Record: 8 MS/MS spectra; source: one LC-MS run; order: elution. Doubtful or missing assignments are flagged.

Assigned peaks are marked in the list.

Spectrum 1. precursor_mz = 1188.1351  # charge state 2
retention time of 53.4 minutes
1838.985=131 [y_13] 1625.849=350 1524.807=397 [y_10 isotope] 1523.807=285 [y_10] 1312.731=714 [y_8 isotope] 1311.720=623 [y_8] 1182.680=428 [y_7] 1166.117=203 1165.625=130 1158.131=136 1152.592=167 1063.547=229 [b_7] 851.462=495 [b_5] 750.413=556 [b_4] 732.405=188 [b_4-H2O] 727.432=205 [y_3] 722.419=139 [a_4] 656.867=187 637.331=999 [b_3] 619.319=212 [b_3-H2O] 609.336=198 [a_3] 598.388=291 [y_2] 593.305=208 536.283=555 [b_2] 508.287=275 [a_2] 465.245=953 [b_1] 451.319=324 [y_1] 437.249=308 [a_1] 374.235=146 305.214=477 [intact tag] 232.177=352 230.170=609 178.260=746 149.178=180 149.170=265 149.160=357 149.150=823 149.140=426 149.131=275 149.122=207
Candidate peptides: {"[TMTpro]-C[Carbamidomethyl]ATITPDEARVEEFK[TMTpro] as its M+1 isotope": "confident, 99%"}
Intensity explained: 61%
Order not fixed by the main ion series: P6-D7, A9-E12

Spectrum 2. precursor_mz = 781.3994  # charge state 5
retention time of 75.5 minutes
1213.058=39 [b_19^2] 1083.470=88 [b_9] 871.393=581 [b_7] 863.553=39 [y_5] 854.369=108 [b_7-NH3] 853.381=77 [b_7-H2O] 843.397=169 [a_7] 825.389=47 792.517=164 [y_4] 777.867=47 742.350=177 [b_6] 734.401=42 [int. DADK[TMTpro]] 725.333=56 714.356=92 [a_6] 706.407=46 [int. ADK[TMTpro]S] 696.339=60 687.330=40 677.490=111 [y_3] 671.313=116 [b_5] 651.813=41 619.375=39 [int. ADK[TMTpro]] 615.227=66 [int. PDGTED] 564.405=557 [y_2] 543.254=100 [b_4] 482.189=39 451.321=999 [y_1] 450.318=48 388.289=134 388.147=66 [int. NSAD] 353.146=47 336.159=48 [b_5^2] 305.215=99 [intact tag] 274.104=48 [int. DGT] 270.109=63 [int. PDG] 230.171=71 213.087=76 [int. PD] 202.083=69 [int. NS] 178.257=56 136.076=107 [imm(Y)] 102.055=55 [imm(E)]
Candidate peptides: {"QREEQAEPDGTEDADK[TMTpro]SAYLMGLNSADLLK[TMTpro]": "probable, 90%"}
Intensity explained: 86%
Order not fixed by the main ion series: Q1-E4, P8-D9, G10-Y19, L20-S25

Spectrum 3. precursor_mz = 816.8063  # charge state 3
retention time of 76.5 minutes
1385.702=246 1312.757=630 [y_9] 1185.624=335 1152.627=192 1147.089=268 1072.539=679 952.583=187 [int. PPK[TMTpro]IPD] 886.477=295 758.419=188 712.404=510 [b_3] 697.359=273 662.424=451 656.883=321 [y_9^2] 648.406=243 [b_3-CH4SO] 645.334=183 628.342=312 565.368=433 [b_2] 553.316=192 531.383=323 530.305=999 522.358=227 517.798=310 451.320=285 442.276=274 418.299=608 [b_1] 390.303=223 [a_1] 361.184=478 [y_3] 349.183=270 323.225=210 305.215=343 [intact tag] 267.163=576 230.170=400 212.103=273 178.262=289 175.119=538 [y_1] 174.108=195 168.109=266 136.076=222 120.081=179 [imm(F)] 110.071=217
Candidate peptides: {"[TMTpro]-LFM[Oxidation]PNLVPPK[TMTpro]IPDGER as its M+1 isotope": "likely, 80%"}

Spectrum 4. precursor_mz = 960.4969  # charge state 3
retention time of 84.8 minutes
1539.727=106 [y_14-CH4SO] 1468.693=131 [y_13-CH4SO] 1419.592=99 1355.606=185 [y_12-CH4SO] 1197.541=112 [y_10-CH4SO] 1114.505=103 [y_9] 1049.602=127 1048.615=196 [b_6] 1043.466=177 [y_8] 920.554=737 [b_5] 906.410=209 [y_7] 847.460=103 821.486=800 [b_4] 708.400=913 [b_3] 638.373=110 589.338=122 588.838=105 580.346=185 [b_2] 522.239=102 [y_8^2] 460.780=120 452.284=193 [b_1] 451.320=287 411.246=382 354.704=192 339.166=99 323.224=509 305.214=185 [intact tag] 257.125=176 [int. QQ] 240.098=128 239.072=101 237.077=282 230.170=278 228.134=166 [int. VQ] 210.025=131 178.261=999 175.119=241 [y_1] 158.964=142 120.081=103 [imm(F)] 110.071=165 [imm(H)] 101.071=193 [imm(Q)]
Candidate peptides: {"[TMTpro]-FQQLVQQVALGTM[Oxidation]AHC[Carbamidomethyl]QNLTDR as its M+1 isotope": "confident, 99%"}
Intensity explained: 55%
Order not fixed by the main ion series: Q7-M13, C16-D21

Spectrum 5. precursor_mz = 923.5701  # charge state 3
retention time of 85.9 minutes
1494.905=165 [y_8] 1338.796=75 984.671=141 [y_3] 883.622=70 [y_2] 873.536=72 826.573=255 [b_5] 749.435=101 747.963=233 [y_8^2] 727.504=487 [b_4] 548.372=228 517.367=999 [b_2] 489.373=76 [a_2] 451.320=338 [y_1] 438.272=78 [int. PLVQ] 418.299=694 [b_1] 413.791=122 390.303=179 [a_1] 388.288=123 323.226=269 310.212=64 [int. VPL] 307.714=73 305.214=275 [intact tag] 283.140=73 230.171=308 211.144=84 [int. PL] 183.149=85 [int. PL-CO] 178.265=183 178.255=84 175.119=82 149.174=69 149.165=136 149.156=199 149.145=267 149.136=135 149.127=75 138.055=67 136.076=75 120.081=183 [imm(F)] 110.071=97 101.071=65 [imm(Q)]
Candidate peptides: {"[TMTpro]-LVPLVQATFPENAVTK[TMTpro]K[TMTpro] as its M+1 isotope": "confident, 98%"}
Intensity explained: 61%
Order not fixed by the main ion series: P3-L4, Q6-F9, P10-V14

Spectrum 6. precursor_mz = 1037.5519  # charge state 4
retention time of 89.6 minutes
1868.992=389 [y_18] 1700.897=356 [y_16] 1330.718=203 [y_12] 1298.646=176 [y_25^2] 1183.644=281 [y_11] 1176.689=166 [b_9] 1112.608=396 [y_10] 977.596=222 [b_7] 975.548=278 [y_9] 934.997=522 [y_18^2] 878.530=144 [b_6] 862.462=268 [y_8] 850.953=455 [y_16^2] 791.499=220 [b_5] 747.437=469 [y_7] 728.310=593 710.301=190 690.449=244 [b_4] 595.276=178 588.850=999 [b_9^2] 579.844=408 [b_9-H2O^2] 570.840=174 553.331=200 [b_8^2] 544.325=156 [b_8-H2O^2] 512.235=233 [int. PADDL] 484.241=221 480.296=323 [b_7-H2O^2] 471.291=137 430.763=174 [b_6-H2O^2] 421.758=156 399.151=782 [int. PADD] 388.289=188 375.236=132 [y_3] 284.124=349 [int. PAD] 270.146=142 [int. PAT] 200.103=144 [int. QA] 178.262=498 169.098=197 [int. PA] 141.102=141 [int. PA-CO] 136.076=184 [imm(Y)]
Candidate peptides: {"K[TMTpro]GSITSVQAIYVPADDLTDPAPATTFAHLDATTVLSR": "probable, 85%", "[TMTpro]-KGSITSVQAIYVPADDLTDPAPATTFAHLDATTVLSR": "unlikely, 5%"}
Intensity explained: 80%
Order not fixed by the main ion series: K1-I4, I10-V12, P13-D19, P20-A21, P22-T25, A31-V34, L35-R37

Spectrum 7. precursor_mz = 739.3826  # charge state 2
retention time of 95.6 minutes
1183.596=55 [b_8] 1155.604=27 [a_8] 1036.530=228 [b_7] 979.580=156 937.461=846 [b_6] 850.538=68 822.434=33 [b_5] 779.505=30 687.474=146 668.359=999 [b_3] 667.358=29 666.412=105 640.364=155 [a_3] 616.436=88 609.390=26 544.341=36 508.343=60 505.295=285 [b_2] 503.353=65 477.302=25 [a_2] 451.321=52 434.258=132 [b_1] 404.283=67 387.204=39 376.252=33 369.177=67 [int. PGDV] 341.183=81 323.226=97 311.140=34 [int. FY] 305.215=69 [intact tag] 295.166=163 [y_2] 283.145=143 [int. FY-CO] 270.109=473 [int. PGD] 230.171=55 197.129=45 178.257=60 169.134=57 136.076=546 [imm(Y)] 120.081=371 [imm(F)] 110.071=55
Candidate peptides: {"[TMTpro]-EAYPGDVFYL": "confident, 99%"}
Intensity explained: 76%
Order not fixed by the main ion series: P4-G5, Y9-L10

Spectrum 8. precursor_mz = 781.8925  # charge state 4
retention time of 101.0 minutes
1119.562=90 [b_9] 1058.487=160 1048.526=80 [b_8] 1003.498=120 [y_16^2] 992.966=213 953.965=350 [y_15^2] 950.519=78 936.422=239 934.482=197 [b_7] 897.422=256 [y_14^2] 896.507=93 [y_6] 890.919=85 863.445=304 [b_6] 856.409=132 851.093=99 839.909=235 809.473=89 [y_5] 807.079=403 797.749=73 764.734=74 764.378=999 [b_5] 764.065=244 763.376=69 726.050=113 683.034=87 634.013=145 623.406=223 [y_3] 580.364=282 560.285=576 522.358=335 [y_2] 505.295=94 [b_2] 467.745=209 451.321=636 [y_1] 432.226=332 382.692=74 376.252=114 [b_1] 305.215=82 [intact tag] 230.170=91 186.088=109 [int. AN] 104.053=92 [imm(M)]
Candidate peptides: {"[TMTpro]-AEGSDVANAVLDGADC[Carbamidomethyl]IMLSGETAK[TMTpro] plus a sodium ion in place of a proton (+21.982 Da), site not determined": "probable, 90%"}

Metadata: The biological material was derived from Mus musculus. Conditions of this sample: material: heart. Peptides were produced with trypsin as the protease. Instrument used: Orbitrap Fusion Lumos. Fragmentation used: HCD.